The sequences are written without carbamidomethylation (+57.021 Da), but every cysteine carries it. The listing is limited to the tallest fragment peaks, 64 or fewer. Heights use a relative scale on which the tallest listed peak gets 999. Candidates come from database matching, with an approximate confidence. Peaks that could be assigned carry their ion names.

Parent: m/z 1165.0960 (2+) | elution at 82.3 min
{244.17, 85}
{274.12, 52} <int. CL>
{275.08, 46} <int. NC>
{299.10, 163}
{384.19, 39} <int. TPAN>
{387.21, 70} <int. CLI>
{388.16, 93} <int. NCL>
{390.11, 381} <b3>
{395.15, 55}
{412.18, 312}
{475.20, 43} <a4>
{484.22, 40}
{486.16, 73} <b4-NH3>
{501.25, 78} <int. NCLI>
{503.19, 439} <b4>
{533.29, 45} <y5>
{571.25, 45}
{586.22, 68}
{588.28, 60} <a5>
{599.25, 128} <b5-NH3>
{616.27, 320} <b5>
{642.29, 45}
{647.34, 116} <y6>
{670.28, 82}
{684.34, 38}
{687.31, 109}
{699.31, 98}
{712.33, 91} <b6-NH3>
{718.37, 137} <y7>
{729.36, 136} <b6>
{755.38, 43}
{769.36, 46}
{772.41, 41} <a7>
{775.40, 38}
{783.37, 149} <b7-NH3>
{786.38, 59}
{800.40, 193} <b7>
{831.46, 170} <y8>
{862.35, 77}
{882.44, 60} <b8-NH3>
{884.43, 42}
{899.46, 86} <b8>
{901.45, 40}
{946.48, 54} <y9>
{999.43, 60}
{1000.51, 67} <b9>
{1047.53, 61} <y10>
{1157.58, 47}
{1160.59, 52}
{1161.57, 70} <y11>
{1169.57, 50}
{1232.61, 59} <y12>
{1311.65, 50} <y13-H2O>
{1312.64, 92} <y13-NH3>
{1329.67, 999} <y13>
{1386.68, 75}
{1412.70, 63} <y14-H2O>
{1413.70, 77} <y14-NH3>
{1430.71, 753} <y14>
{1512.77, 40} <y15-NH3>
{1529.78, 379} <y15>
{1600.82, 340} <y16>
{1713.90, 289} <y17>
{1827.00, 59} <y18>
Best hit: DNCLILAVTPANTDLANSDALK (confidence 90%)
Calculated mass: 2328.1631 Da
Explained intensity: 79%
Bond coverage: 15 of 21
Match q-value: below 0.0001
Precursor neutral mass: 2328.177 Da

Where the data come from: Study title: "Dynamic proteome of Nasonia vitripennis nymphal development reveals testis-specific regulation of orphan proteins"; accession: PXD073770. Organism: Nasonia vitripennis. The enzyme used for digestion was trypsin. Recorded on Q Exactive HF.